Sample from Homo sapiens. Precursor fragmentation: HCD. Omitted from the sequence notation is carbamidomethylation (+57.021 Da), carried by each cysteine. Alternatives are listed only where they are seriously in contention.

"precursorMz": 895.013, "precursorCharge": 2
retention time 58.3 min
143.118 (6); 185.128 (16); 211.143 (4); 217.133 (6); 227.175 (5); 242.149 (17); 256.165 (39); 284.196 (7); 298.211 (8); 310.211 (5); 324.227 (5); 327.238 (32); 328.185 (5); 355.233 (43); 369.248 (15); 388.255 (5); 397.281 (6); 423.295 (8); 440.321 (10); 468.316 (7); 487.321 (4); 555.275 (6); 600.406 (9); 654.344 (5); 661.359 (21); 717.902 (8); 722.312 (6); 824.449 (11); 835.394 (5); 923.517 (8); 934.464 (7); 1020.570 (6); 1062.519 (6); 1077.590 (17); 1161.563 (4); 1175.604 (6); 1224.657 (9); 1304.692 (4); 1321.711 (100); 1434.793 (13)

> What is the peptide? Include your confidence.
LAAVLPFGGTFDLVQLK
Confidence: 99%

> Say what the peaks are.
185.128: b2
211.143: LP internal
242.149: QL internal
256.165: b3
284.196: AVL internal
310.211: VLP internal
327.238: a4
328.185: DLV internal
355.233: b4
388.255: y3
440.321: a5
468.316: b5
487.321: y4
600.406: y5
661.359: y12^2
717.902: y13^2
1020.570: y9
1077.590: y10
1224.657: y11
1304.692: y12-NH3
1321.711: y12
1434.793: y13

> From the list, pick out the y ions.
y3, y4, y5, y9, y10, y11, y12 and y13.

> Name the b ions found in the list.
b2, b3, b4 and b5.